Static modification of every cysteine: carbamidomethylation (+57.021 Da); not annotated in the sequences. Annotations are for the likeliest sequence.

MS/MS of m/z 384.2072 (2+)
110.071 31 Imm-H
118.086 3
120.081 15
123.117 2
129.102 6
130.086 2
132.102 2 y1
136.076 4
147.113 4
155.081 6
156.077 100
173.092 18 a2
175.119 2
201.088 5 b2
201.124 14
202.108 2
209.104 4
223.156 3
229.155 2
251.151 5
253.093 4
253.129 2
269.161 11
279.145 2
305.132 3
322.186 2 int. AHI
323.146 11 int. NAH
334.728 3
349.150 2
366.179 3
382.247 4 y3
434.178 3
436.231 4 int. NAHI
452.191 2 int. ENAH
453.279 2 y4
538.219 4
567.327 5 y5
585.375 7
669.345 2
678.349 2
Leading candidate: AENAHIL
Probability: 60%
Other possibilities: AENAIHL - 5%
These differ by one swap of neighbours.
Observed mass: 766.400 Da

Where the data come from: Sample species: Danio rerio. The sample: material: gut; genotype: wild type. Cleaved with trypsin. The instrument was Orbitrap Exploris 480, and the fragmentation method was HCD.